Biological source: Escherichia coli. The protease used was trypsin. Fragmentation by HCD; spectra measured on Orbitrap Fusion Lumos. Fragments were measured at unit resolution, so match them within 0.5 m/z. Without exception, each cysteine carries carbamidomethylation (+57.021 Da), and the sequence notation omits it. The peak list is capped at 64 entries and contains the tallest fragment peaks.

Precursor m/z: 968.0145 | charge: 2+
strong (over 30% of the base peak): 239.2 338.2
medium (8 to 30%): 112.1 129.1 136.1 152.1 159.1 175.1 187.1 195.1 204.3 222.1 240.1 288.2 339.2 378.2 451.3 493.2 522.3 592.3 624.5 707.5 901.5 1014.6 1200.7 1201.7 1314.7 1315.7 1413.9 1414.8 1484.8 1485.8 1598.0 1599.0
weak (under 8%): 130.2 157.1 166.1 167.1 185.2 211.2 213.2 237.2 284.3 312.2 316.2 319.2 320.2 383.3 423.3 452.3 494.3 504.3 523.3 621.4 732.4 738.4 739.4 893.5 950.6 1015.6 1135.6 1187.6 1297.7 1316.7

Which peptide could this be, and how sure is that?
THVLAVNGEIYNHQALR - 0.99

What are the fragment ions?
imm(Y) 136.1
y1-18 157.1
y1 175.1
a2 211.2
b2-17 222.1
b2 239.2
y2 288.2
b3-18 320.2
b3 338.2
a4 423.3
b4 451.3
b4 isotope 452.3
b5-18 504.3
b5 522.3
b5 isotope 523.3
b6 621.4
y5 624.5
a7 or y12^2 707.5
y6 738.4
a9 893.5
y7 901.5
y8 1014.6
y10 1200.7
y10 isotope 1201.7
y11-17 1297.7
y11 1314.7
y11 isotope 1315.7
y12 1413.9
y13 1484.8
y13 isotope 1485.8
y14 1598.0
y14 isotope 1599.0

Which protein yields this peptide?
Asparagine synthetase B [glutamine-hydrolyzing] (asnB, P22106), residues 69 to 85.